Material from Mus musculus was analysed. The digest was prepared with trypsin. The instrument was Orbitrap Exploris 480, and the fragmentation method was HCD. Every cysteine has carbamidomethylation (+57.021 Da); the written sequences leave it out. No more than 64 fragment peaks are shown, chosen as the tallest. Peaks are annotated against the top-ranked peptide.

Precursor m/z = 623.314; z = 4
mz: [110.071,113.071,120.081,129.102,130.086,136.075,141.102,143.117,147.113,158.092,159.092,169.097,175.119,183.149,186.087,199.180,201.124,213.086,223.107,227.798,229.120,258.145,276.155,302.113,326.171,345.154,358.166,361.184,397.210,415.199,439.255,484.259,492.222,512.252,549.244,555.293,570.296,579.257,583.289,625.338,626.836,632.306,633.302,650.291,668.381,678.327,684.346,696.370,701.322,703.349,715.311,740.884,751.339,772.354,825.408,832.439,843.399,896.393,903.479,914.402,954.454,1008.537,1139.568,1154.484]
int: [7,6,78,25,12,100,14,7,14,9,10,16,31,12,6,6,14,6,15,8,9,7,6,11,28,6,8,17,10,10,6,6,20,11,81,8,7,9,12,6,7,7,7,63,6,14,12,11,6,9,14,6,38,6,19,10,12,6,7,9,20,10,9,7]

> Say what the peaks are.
[(120.08, "imm. F"), (129.10, "y1-18"), (130.09, "y1-17"), (147.11, "y1"), (258.15, "y2-18"), (276.16, "y2"), (570.30, "y9^2"), (579.26, "b5"), (626.84, "y10^2"), (678.33, "b6"), (684.35, "y11^2"), (740.88, "y12^2"), (825.41, "b7"), (1008.54, "y8"), (1139.57, "y9")]

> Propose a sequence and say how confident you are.
#1 MKGFDVFNALDLMENKTFLEK (secure, 99%)
Likely interfering peptide: APIDWIEEYTTGMADR/3 at m/z 623.29, with b2 169.10, y1 175.12, y3 361.18, b4 397.21, y4 492.22, y5 549.24, b5 583.29, y6 650.29, b6 696.37, y7 751.34, y8 914.40, b8 954.45